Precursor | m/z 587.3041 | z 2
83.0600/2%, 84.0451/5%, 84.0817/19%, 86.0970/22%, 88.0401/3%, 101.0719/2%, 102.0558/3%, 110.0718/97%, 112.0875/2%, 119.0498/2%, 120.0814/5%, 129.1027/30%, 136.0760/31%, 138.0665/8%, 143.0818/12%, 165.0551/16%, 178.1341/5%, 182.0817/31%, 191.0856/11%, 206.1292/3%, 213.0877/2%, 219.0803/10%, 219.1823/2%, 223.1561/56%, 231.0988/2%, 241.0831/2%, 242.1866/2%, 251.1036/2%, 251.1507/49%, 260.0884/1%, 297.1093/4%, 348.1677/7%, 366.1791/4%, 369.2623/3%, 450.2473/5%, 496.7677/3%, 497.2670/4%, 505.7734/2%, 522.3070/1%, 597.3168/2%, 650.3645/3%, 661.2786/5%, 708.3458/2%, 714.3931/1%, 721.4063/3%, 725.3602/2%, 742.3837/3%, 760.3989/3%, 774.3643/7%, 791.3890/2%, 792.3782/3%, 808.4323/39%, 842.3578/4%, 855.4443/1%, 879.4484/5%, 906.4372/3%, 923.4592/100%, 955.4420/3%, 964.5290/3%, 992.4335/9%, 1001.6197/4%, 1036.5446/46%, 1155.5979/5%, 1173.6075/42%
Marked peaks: 923.4592 y8, 110.0718 H immonium, 223.1561 a2, 251.1507 b2, 1036.5446 y9, 1173.6075 parent, 808.4323 y7, 136.0760 Y immonium, 182.0817 y1, 86.0970 L/I immonium, 348.1677 b3-H2O, 84.0451 Q-NH3 immonium, 879.4484 b8, 366.1791 b3, 906.4372 y8-NH3, 650.3645 y5, 496.7677 b9++, 721.4063 y6, 88.0401 D immonium, 791.3890 b7-NH3, 112.0875 R-NH3 immonium, 101.0719 Q immonium, 522.3070 y4
Peptide: HLDSAQRALY (99%)
PTMs: none | Precursor mass error: -0.1 ppm | Backbone bonds with an ion: 8 of 9

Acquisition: Material from Homo sapiens was analysed. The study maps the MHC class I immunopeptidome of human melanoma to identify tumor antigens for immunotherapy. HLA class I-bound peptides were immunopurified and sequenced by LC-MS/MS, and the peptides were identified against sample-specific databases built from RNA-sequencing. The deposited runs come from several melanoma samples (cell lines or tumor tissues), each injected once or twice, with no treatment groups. Recorded for this sample: extract: MHC class I immunoprecipitated peptides. A protease was not used on the sample before the peptides were measured. The experiment used orbitrap as its mass spectrometer.